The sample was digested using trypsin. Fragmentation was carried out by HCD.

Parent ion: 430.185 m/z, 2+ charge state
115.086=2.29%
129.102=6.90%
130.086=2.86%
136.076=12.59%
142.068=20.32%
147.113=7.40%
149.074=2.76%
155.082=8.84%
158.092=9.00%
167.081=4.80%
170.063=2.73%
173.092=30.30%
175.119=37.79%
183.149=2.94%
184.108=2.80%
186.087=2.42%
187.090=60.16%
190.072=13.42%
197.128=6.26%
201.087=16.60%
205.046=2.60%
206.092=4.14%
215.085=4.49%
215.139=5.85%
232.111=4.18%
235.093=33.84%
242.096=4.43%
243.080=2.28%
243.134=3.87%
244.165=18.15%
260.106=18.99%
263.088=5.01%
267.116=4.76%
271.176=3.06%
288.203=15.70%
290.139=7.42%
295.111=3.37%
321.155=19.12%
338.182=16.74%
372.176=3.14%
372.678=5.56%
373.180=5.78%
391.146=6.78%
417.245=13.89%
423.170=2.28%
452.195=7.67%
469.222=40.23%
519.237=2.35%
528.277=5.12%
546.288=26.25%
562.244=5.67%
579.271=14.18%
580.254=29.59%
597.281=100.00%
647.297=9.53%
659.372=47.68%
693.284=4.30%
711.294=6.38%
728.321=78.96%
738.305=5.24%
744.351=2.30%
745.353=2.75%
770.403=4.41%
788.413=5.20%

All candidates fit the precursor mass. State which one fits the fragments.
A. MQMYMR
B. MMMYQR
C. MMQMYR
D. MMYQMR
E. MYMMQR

C - MMQMYR.

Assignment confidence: 0.99
Interpreted peaks: 175.119 [y(1)], 338.182 [y(2)], 469.222 [y(3)], 597.281 [y(4)], 728.321 [y(5)], 263.088 [b(2)], 391.146 [b(3)], 158.092 [y(1)-17], 321.155 [y(2)-17], 452.195 [y(3)-17], 579.271 [y(4)-18], 580.254 [y(4)-17], 711.294 [y(5)-17], 235.093 [a(2)], 232.111 [int MQ-28], 260.106 [int MQ], 267.116 [int MY-28], 295.111 [int MY], 423.170 [int QMY], 136.076 [Y immonium]